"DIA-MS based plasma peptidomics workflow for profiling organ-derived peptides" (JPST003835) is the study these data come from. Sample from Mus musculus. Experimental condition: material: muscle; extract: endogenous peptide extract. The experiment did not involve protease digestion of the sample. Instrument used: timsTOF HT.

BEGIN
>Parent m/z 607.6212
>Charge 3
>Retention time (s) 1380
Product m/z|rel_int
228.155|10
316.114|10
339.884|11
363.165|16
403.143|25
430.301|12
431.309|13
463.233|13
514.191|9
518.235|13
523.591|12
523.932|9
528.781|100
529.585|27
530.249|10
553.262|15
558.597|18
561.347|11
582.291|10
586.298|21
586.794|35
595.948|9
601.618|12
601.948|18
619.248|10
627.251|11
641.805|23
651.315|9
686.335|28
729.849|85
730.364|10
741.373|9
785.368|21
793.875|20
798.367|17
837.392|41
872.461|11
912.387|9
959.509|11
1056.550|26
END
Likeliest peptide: FSQSAEDPSSSHMGIKI, 99%
PTMs: none; Calculated mass: 1819.8411 Da; Mass error: +0.4 ppm; Matched intensity: 70%; Bond coverage: 10 of 16; Residues whose order the peaks leave open: A5-E6, S10-H12, G14-I17
Explained peaks:
ion	m/z
y4	430.301
y5	561.347
y8	872.461
y9	959.509
y10	1056.550
y10++	528.781
y11++	586.298
y13++	686.335
y14++	729.849
y15++	793.875
y15+++	529.585
y16++	837.392
y16+++	558.597
b3	363.165
y12-H2O++	641.805
y15-NH3++	785.368
precursor-H2O+++	601.618
precursor-NH3+++	601.948
internal-AED	316.114
internal-SAED	403.143
internal-PSSSHM	627.251